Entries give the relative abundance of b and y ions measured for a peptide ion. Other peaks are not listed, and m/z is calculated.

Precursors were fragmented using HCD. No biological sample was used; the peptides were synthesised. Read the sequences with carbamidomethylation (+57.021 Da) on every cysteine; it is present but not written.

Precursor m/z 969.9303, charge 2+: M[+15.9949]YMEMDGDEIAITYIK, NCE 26
1628.755 (28) y14+
1497.714 (65) y13+
1368.672 (63) y12+
1237.631 (83) y11+
1122.604 (60) y10+
1065.583 (7) y9+
989.305 (8) b8+
950.556 (10) y8+
817.257 (12) b6+
708.429 (47) y6+
702.230 (8) b5+
637.392 (23) y5+
571.189 (54) b4+
524.308 (61) y4+
442.146 (99) b3+
423.260 (26) y3+
311.106 (100) b2+
260.197 (17) y2+

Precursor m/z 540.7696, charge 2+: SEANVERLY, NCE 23
993.500 (1) y8+
899.458 (22) b8+
864.457 (100) y7+
793.420 (50) y6+
786.374 (14) b7+
679.377 (36) y5+
630.273 (3) b6+
580.309 (79) y4+
501.230 (22) b5+
497.254 (4) y8++
451.266 (17) y3+
450.233 (11) b8++
432.732 (20) y7++
402.162 (16) b4+
397.214 (2) y6++
393.691 (14) b7++
340.192 (1) y5++
295.165 (11) y2+
288.119 (26) b3+
217.082 (82) b2+
182.081 (24) y1+

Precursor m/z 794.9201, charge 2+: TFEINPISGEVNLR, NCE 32
1340.717 (7) y12+
1211.674 (13) y11+
1098.590 (45) y10+
984.547 (100) y9+
887.495 (5) y8+
774.410 (29) y7+
687.378 (24) y6+
605.293 (6) b5+
501.314 (8) y4+
492.777 (5) y9++
491.250 (7) b4+
378.166 (48) b3+
249.123 (42) b2+
175.119 (8) y1+

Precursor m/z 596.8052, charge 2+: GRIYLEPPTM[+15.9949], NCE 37
1027.557 (3) b9+
926.509 (1) b8+
829.457 (9) b7+
732.404 (100) b6+
603.361 (22) b5+
490.277 (12) b4+
463.758 (1) b8++
461.206 (47) y4+
415.232 (2) b7++
366.706 (1) b6++
364.154 (18) y3+
327.214 (3) b3+
302.184 (1) b5++
267.101 (8) y2+
214.130 (6) b2+
166.053 (28) y1+

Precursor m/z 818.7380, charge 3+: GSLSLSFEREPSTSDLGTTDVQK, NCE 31
1763.845 (2) b17+
1593.739 (6) b15+
1478.712 (2) b14+
1477.702 (2) y14+
1391.680 (3) b13+
1348.659 (10) y13+
1290.632 (4) b12+
1251.606 (10) y12+
1164.574 (10) y11+
1155.577 (5) y21++
1106.548 (24) b10+
1099.035 (43) y20++
1090.521 (13) b21++
1063.527 (20) y10+
1055.519 (36) y19++
998.977 (100) y18++
977.505 (18) b9+
976.495 (19) y9+
955.461 (39) y17++
882.426 (15) b17++
881.926 (17) y16++
861.468 (41) y8+
821.404 (3) b8+
817.405 (19) y15++
748.384 (91) y7+
692.361 (6) b7+
691.362 (20) y6+
674.833 (6) y13++
590.314 (24) y5+
545.293 (4) b6+
489.267 (20) y4+
458.261 (5) b5+
374.240 (38) y3+
346.185 (6) y6++
345.177 (40) b4+
275.171 (42) y2+
258.145 (60) b3+
147.113 (24) y1+
145.061 (14) b2+

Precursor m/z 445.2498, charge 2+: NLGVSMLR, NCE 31
775.449 (3) y7+
662.365 (100) y6+
605.344 (11) y5+
506.276 (24) y4+
419.243 (3) y3+
303.176 (1) y5++
288.203 (1) y2+
285.156 (6) b3+
228.134 (17) b2+
175.119 (6) y1+